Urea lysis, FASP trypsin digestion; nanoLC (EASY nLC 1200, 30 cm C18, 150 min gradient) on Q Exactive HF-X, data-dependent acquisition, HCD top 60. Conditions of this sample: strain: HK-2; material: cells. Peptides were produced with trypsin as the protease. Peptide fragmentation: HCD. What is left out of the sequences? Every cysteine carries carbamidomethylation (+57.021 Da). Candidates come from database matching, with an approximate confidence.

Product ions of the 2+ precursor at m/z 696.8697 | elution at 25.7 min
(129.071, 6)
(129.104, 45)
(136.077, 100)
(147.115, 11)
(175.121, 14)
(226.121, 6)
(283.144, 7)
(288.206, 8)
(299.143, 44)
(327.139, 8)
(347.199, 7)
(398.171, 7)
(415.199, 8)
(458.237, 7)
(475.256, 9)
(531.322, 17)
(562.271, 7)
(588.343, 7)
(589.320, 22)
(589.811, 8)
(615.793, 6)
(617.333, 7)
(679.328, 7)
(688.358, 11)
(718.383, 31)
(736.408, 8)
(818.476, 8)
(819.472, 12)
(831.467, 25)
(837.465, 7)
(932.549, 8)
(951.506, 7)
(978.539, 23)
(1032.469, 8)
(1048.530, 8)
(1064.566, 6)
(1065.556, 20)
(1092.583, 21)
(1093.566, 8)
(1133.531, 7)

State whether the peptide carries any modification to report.
No modifications to list.

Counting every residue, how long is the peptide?
Number of residues: 12.

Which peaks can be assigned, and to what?
718.383 (y6), 831.467 (y7), 978.539 (y8), 1092.583 (y9), 175.121 (y1), 688.358 (p-NH3++), 415.199 (b4), 288.206 (y2), 283.144 (b3-H2O), 562.271 (b5), 398.171 (b4-NH3), 617.333 (y5)

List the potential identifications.
GDKNFITAEELR
Probability: 0.99

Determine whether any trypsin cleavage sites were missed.
Missed cleavages: 1; C-terminal to K3.